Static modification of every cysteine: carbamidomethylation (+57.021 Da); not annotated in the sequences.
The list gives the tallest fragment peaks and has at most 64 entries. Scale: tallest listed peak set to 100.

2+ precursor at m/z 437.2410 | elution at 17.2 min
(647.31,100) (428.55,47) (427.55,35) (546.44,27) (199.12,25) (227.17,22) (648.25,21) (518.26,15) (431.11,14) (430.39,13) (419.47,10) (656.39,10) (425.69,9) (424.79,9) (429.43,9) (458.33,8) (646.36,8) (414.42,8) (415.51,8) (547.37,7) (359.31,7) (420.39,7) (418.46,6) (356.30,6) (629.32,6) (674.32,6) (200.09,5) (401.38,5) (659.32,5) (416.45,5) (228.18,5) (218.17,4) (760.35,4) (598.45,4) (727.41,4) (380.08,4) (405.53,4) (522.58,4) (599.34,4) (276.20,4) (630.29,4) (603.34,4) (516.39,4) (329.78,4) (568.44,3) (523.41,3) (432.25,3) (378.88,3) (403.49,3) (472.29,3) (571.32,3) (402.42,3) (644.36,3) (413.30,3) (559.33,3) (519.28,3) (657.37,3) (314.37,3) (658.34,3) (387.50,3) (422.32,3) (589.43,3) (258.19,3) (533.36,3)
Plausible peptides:
1) LLEGQDAK 98%
Modifications: none
Formula: C37H64N10O14
Calculated monoisotopic mass: 872.4603 Da
Bonds covered: 6 of 7
Stretches of unproven order: Q5-D6
Peaks accounted for: 199.12 [a2], 218.17 [y2], 227.17 [b2], 356.30 [b3], 413.30 [b4], 428.55 [precursor-H2O 2+], 518.26 [y5], 519.28 [y5 isotope], 629.32 [y6-H2O], 647.31 [y6], 648.25 [y6 isotope], 656.39 [b6], 657.37 [b6 isotope], 727.41 [b7], 760.35 [y7]

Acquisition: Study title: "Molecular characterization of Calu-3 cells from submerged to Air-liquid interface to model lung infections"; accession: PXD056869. Origin (species): Homo sapiens. Conditions of this sample: strain: Calu-3; material: lung epithelial cells. Peptides were generated by digestion with trypsin. The measurements used LTQ Orbitrap Velos as the mass spectrometer and CID for fragmentation. Fragment tolerance: 0.5 m/z.